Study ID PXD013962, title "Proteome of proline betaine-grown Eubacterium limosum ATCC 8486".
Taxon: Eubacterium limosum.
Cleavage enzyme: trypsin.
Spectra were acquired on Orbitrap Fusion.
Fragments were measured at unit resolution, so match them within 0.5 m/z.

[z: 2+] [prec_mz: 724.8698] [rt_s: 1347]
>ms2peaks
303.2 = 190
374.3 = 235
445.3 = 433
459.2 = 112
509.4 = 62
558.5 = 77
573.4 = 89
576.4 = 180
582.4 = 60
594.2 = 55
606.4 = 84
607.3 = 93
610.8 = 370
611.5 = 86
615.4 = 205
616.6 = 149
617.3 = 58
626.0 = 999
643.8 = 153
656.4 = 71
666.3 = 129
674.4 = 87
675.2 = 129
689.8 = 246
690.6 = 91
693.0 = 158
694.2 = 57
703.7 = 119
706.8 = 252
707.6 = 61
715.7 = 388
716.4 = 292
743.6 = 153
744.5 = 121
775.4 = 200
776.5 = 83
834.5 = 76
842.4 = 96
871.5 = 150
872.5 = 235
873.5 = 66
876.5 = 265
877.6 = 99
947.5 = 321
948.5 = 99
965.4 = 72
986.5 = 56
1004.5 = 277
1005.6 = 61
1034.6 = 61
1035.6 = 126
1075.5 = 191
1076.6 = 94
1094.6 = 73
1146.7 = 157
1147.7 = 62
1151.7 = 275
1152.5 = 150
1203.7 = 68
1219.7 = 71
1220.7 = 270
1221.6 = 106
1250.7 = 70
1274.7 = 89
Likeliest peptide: VVVGM(ox)ATC(cam)GIAAGAR
Posterior probability: 99%
Molecular formula: C59H105N19O19S2
Neutral mass: 1447.725 Da
Interpreted peaks:
  303.2 y3
  374.3 y4
  445.3 y5
  558.5 y6
  615.4 y7
  775.4 y8
  876.5 y9
  947.5 y10
  1094.6 y11
  1151.7 y12
  576.4 y12^2
  1250.7 y13
  626.0 y13^2
  573.4 b6
  674.4 b7
  834.5 b8
  1004.5 b10
  1075.5 b11
  1146.7 b12
  1203.7 b13
  1274.7 b14
  656.4 b7-H2O
  986.5 b10-H2O
  715.7 parent-H2O^2
  776.5 y8 13C
  877.6 y9 13C
  948.5 y10 13C
  1005.6 b10 13C
  1076.6 b11 13C
  1147.7 b12 13C
  1152.5 y12 13C